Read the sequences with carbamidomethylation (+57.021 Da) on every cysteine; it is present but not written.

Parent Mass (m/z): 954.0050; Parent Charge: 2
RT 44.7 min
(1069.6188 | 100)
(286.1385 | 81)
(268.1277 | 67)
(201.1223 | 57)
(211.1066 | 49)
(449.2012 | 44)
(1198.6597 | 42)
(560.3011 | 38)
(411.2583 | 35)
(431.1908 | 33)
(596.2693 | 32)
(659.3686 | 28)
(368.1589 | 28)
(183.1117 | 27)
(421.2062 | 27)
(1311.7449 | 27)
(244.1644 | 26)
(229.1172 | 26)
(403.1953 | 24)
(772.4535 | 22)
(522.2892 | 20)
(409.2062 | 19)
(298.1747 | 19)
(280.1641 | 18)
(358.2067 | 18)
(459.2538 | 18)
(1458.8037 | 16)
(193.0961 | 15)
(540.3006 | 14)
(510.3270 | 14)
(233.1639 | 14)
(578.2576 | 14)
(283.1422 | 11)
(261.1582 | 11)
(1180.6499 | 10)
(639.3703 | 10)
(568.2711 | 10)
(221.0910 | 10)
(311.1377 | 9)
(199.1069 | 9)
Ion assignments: y2 +PK 244.1644; y3 +N 358.2067; y4 +T 459.2538; y5 +T 560.3011; y6 +V 659.3686; y7 +I 772.4535; y10 +PTV 1069.6188; y11 +E 1198.6597; y12 +I 1311.7449; y13 +F 1458.8037; b2 +(ac)-SV 229.1172; b3 +G 286.1385; b4 +Y 449.2012; b5 +F 596.2693; y11-H2O 1180.6499; b2-H2O 211.1066; b3-H2O 268.1277; b4-H2O 431.1908; b5-H2O 578.2576; a2 201.1223; a4 421.2062; a5 568.2711; int(GY-CO) 193.0961; int(PT) 199.1069; int(GY) 221.0910; int(FI-CO) 233.1639; int(FI) 261.1582; int(PTV-H2O) 280.1641; int(YF-CO) 283.1422; int(PTV) 298.1747; int(YF) 311.1377; int(GYF) 368.1589; int(PTVI) 411.2583; int(PTVIV) 510.3270
Assignment: (ac)-SVGYFIEPTVIVTTNPK - more likely than not

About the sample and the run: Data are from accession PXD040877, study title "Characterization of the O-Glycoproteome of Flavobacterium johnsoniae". The origin of the sample is Flavobacterium johnsoniae UW101. Recorded for this sample: strain: UW101; material: soluble fraction; extract: SDS-PAGE gel bands, trypsin digest. Proteolysis was carried out with trypsin. What were the spectra measured on? Orbitrap Fusion Lumos.